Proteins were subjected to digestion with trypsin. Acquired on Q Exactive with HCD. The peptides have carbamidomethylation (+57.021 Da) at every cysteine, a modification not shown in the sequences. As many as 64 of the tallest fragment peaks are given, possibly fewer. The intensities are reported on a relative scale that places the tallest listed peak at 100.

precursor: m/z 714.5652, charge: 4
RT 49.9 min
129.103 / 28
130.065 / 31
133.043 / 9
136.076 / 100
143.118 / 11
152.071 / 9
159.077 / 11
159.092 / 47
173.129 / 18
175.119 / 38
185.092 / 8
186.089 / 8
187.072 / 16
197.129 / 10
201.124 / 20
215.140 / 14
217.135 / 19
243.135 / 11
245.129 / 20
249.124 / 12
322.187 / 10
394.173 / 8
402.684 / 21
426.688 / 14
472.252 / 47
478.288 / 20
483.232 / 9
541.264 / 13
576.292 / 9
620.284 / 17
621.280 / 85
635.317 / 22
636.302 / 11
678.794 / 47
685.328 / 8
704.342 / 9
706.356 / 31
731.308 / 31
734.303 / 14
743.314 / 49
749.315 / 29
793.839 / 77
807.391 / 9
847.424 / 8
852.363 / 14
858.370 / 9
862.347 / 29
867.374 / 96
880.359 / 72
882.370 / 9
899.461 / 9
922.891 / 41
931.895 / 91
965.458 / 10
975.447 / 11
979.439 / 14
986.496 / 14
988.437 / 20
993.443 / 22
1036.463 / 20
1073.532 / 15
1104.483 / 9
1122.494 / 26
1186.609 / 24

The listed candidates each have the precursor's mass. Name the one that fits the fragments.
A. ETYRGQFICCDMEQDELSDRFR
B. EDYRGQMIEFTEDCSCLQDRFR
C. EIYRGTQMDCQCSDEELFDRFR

EDYRGQMIEFTEDCSCLQDRFR, choice B.

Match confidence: 99%
Peak labels: 133.043: imm C(cam); 136.076: imm Y; 175.119: y1; 186.089: GQ internal; 215.140: IE-28 internal; 243.135: IE internal; 249.124: FT internal; 322.187: y2; 478.288: y3; 541.264: y8^2; 576.292: y4-17; 621.280: y9^2; 678.794: y10^2; 704.342: y5-17; 731.308: b6-18; 734.303: y11-18^2; 743.314: y11^2; 749.315: b6; 793.839: y12^2; 852.363: a7; 858.370: y13-18^2; 862.347: b7-18; 867.374: y13^2; 880.359: b7; 922.891: y14-18^2; 931.895: y14^2; 965.458: a8; 979.439: y15-18^2; 988.437: y15^2; 993.443: b8; 1104.483: b9-18; 1122.494: b9